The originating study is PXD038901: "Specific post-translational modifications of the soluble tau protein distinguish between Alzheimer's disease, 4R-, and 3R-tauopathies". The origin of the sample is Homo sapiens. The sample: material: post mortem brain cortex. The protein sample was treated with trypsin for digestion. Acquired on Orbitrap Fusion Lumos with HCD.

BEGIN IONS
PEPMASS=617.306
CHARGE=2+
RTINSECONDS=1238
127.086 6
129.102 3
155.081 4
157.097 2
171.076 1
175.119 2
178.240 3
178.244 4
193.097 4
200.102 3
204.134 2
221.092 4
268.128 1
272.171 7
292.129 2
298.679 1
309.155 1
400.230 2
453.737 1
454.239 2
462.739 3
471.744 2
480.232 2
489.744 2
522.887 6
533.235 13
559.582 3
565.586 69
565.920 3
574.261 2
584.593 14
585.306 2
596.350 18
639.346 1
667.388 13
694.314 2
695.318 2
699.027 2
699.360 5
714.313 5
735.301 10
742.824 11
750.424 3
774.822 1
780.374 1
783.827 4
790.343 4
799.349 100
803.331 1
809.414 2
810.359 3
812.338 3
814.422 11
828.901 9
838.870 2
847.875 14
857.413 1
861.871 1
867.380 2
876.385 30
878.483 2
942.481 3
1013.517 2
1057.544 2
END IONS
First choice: GYAQM(ox)APVQPR (very high)
Modifications: oxidation on M5; Formula: C53H84N16O16S; Calculated monoisotopic mass: 1232.5972 Da; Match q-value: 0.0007; Neutral mass: 1232.597 Da; Residues whose order the peaks leave open: G1-Y2, P7-V8
Assigned peaks:
175.119: y1
193.097: a2
221.092: b2
272.171: y2
292.129: b3
298.679: y5^2+
400.230: y3
471.744: y8^2+
574.261: b6-64
585.306: prec-64^2+
596.350: y5
667.388: y6
750.424: y7-64
814.422: y7
878.483: y8-64
942.481: y8
1013.517: y9